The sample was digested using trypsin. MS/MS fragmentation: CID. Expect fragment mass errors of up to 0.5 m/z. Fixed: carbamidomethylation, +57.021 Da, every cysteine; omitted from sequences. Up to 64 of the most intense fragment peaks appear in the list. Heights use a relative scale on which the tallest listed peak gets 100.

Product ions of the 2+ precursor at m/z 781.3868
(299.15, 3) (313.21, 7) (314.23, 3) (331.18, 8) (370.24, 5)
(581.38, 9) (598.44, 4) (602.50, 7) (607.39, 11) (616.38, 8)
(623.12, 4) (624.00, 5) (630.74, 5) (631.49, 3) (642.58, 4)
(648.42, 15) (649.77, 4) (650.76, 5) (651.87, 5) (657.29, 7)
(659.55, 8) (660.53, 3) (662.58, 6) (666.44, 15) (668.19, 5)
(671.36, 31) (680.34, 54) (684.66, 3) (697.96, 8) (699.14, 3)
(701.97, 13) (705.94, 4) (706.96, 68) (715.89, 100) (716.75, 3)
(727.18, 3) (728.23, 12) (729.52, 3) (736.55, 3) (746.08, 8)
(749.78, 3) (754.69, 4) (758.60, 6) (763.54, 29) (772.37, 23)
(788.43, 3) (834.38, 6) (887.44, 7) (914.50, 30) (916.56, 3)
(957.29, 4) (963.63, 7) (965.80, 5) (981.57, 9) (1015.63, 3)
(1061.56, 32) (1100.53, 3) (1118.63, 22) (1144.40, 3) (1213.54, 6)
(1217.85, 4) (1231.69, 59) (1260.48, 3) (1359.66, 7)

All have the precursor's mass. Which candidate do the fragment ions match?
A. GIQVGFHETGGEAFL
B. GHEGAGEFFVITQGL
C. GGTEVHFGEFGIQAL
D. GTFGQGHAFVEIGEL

C, sequence GGTEVHFGEFGIQAL.

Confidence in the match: 0.99
Peak labels: 331.18 = y3, 648.42 = y6, 981.57 = y9, 1118.63 = y10, 1217.85 = y11, 581.38 = b6, 914.50 = b9, 1061.56 = b10, 1231.69 = b12, 616.38 = b12 2+, 1359.66 = b13, 680.34 = b13 2+, 715.89 = b14 2+, 313.21 = y3-H2O, 631.49 = y6-NH3, 963.63 = y9-H2O, 1213.54 = b12-H2O, 607.39 = b12-H2O 2+, 671.36 = b13-H2O 2+, 706.96 = b14-H2O 2+, 772.37 = prec-H2O 2+